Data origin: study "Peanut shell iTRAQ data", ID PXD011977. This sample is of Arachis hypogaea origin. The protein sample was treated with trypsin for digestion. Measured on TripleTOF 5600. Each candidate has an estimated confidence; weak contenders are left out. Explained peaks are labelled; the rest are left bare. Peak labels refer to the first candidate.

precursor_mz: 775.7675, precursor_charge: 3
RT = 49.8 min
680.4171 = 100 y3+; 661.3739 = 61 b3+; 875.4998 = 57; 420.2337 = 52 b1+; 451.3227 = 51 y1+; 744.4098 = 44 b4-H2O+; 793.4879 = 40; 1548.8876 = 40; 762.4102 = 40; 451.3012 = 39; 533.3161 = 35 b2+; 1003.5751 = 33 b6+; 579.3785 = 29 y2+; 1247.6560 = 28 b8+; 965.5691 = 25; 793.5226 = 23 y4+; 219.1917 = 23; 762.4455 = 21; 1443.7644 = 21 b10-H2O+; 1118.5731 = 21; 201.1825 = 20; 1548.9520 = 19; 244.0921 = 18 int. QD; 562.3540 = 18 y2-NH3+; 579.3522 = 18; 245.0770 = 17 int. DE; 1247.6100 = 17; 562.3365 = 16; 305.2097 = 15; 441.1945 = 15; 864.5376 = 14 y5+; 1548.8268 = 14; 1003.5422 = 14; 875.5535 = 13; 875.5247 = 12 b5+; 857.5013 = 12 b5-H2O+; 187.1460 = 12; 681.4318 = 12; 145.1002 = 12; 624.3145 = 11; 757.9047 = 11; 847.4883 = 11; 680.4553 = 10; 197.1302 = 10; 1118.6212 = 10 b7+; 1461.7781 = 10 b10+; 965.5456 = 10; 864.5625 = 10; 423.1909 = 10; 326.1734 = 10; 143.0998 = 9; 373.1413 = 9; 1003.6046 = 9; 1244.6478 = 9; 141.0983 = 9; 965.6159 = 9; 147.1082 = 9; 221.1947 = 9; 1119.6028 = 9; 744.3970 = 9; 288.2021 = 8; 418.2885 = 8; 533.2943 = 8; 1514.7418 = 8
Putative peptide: [iTRAQ8plex]-DIQTLQDELTAITQK[iTRAQ8plex] - 99%
Modified residues: an iTRAQ 8-plex tag on the N-terminus and an iTRAQ 8-plex tag on K15
Calculated mass: 2324.3049 Da
Mass error: -10.4 ppm
Backbone bonds with an ion: 12 of 14
Protein match: Proton pump-interactor (Ahy_B08g092608, A0A444Y454)
Residues: 309-323
Taxon: Arachis hypogaea
Stretches of unproven order: T4-L5, L9-T10